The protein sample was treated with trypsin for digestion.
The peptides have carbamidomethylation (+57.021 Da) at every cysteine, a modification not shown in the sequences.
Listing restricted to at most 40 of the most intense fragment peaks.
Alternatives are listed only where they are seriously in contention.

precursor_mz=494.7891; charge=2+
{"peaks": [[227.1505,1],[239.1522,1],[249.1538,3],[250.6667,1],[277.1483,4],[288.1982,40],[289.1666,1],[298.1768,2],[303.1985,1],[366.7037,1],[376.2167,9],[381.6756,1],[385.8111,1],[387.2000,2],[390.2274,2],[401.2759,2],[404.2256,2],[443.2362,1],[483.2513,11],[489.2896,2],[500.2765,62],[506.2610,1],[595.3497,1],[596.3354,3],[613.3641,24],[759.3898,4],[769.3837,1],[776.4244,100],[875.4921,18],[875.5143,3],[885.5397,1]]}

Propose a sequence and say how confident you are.
- IVYLPDIR	secure

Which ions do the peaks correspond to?
y2 288.1982; y4 500.2765; y5 613.3641; y6 776.4244; y7 875.4921; b3 376.2167; y4-NH3 483.2513; y5-H2O 595.3497; y5-NH3 596.3354; y5-H2O++ 298.1768; y6-NH3 759.3898